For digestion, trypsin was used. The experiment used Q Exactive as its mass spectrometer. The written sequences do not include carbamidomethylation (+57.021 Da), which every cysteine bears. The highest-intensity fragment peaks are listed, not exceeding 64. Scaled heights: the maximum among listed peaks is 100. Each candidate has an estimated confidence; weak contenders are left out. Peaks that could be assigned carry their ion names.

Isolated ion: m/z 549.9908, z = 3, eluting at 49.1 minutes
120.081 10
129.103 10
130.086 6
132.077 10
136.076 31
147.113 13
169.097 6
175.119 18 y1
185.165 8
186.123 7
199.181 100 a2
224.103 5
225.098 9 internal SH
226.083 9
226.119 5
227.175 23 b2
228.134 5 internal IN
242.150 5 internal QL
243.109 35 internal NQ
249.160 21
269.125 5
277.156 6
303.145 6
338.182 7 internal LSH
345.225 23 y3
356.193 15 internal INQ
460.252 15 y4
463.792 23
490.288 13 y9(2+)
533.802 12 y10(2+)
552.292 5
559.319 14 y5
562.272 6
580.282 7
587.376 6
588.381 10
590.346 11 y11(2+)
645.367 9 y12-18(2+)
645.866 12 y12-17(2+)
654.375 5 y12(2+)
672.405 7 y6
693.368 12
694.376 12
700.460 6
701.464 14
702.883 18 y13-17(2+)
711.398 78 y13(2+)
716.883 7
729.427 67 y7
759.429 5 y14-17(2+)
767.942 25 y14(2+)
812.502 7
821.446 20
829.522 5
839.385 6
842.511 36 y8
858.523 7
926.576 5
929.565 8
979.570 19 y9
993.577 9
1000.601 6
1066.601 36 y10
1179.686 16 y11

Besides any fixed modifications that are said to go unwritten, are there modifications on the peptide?
No reportable modification.

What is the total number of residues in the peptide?
It contains 15 residues.

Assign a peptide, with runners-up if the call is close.
#1 IINQLSHLGLVDAVR | 99%